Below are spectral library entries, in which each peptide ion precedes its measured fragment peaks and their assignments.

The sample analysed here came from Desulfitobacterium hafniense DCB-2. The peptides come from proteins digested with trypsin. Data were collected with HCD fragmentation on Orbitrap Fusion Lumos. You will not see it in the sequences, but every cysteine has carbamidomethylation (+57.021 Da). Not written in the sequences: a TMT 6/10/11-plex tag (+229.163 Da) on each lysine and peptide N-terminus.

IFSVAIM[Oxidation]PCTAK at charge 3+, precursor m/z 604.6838
120.082 10 F immonium
136.077 10
173.151 7
178.252 100
188.161 8
197.130 7
229.155 6
230.172 93 tag ion
230.180 5
232.772 5
258.093 8
274.643 8
276.986 5
301.210 7
301.247 10
315.262 10 a_1
329.242 13
343.258 9 b_1
376.280 50 y_1
388.243 13
393.205 7
442.327 10
472.331 12
475.350 16
477.328 6
478.292 5
489.363 6
489.768 9
490.328 16 b_2
491.524 5
506.289 9
548.280 9
548.368 9 y_3
570.386 6
572.866 7
574.419 9
577.360 14 b_3
579.269 5
589.395 9
590.399 13
598.383 17
617.836 12
627.405 6
634.293 7
648.433 6 a_4
653.859 12
676.431 30 b_4
681.419 8
708.398 10 y_4
737.440 7
747.469 36 b_5
805.452 26 y_5
817.528 8
839.078 6
855.485 10
860.556 9 b_6
918.457 10
1034.673 12
1037.682 7
1050.571 8
1051.562 12
1053.664 7
1054.650 6
1344.556 5
Est. probability: 99%

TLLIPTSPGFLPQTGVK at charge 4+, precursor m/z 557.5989
115.087 10
120.082 15 F immonium
155.083 29 int(PG)
171.078 4
171.114 7 int(PT-CO)
178.250 21
178.256 13
181.099 17 int(PT-H2O)
198.125 6 int(PQ-CO)
199.109 7 int(PT)
226.120 29 int(PQ)
230.172 24 tag ion
242.115 7 int(SPG)
250.120 4
268.131 16 int(PTS-H2O)
274.157 12
286.142 4 int(PTS)
287.194 5
302.152 45 int(PGF)
309.158 6 int(PQT-H2O)
327.169 6 int(PQT)
331.221 22 b_1
353.148 4
361.190 5
371.174 5
376.279 60 y_1
387.242 17
412.755 4
415.238 16 int(PGFL)
416.311 9 a_2
420.764 10 y_6-H2O(2+)
421.253 4 y_6-NH3(2+)
426.296 5 b_2-H2O
429.770 9 y_6(2+)
440.218 4 int(PTSPG)
444.306 67 b_2
469.307 4
475.348 22 y_2
484.259 4
502.270 5
529.396 18 a_3
532.371 51 y_3
540.399 6
546.341 5
559.292 6
569.276 4
587.288 7 int(PTSPGF)
615.409 4 y_4-H2O
633.419 54 y_4
642.482 11 a_4
670.476 100 b_4
670.521 4
672.377 5
682.359 6
700.372 8
726.439 5
744.454 10 y_5-NH3
761.480 9 y_5
823.496 6
840.522 17 y_6-H2O
850.568 4 b_6-H2O
858.532 49 y_6
937.603 4 b_7-H2O
955.612 4 b_7
Est. probability: 99%

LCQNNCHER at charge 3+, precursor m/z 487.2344
100.113 10
101.072 6 Q immonium
110.072 100 H immonium
116.018 9
116.072 13
120.082 10
133.044 17 C(cam) immonium
146.083 9
156.078 32
166.063 13
173.130 9
175.121 39 y_1
178.248 8
178.255 23
212.120 13
221.116 9 y_3(2+)
226.084 6
230.172 40 tag ion
253.095 8
257.142 15
267.111 6 int(HE)
268.111 18
270.122 6
281.073 5
285.138 27
286.154 6 y_2-H2O
287.138 6 y_2-NH3
292.618 6 y_4-NH3(2+)
292.692 8
295.622 7
298.100 7 int(CH)
301.132 5 y_4(2+)
304.164 33 y_2
315.263 16 a_1
343.258 41 b_1
360.285 17
371.172 5
376.279 15
412.281 8
424.197 8 y_3-NH3
441.225 31 y_3
445.880 5
447.317 24
461.190 6
475.296 12 a_2
475.885 7
490.318 8
491.253 5
503.291 48 b_2
520.317 32
584.377 7
601.257 21 y_4
603.355 7 a_3
619.385 6
631.350 17 b_3
672.278 5
689.306 6
698.274 7 y_5-NH3
715.300 11 y_5
739.407 8
745.394 11 b_4
829.343 10 y_6
859.432 5 b_5
875.484 6
Est. probability: 99%